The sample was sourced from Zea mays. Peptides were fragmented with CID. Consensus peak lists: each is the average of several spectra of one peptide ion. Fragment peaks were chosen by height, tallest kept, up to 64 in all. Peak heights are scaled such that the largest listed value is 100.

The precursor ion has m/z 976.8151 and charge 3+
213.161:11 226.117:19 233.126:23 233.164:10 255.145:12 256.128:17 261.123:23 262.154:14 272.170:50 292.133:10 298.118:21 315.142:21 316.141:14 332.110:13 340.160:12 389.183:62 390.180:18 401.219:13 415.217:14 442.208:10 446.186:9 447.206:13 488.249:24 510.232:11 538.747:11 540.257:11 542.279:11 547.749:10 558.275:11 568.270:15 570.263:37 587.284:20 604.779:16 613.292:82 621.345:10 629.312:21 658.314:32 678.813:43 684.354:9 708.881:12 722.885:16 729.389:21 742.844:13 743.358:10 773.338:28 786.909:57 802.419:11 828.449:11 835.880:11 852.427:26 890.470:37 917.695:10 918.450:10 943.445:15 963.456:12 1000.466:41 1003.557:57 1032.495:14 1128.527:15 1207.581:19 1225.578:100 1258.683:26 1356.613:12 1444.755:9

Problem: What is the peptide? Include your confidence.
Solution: IFSASRIDIPSAWQMPQGGIDAGEEPR
How sure: 0.99
Next best: none close

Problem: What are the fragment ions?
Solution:
1225.578,y(12)+
613.292,y(12)++
1003.557,b(9)+
786.909,b(14)++
272.170,y(2)+
678.813,y(13)++
1000.466,y(10)+
890.470,b(8)+
570.263,PSAWQ internal
658.314,y(6)+
773.338,y(7)+
852.427,b(15)++
1258.683,b(12)+
488.249,b(5)-H2O+
315.142,WQ internal
587.284,y(5)+
226.117,PQ internal
1207.581,y(12)-H2O+
256.128,PSA internal
604.779,y(12)-NH3++
722.885,b(13)++
943.445,y(9)+
568.270,PQGGID internal
1128.527,y(11)+
401.219,y(3)+
742.844,y(14)++
255.145,y(2)-NH3+
340.160,PQGG internal
1356.613,y(13)+
835.880,y(15)++
743.358,y(14)++ iso1
442.208,PSAW internal
233.164,a(2)+
446.186,WQM internal
1444.755,b(13)+

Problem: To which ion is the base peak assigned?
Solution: Peak m/z 1225.578 -> y(12)+: the last 12 residues (PQGGIDAGEEPR), charge 1+.